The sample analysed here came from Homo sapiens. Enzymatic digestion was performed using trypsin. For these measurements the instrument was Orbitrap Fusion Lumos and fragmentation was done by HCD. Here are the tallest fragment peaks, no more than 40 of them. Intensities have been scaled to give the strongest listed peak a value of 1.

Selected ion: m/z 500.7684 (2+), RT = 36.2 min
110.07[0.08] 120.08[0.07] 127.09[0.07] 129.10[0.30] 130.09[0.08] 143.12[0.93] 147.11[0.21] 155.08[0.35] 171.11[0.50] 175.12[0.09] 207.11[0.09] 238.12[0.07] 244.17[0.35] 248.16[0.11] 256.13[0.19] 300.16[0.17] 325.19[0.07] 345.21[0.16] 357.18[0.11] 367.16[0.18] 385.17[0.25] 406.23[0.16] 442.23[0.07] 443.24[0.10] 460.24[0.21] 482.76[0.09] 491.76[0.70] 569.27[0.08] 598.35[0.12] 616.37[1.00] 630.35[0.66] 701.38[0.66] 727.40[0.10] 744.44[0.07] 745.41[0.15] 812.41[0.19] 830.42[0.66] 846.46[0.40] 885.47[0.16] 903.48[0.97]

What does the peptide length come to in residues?
It has 10 residues.

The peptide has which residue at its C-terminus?
Lysine, written K.

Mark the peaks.
147.11: y1
244.17: y2
345.21: y3
460.24: y4
630.35: y6
701.38: y7
830.42: y8
171.11: b2
300.16: b3
129.10: y1-H2O
130.09: y1-NH3
442.23: y4-H2O
812.41: y8-H2O
143.12: a2
491.76: prec-H2O++
357.18: internal-AGLD

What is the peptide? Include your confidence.
GLEAGLDTPK 0.99

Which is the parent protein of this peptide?
Protein phosphatase 1 regulatory subunit 29 (ELFN2, Q5R3F8), residues 486 to 495.

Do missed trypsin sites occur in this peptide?
Missed cleavages: none.

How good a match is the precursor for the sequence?
The calculated m/z comes out at 500.7691, for an error of -1.4 ppm.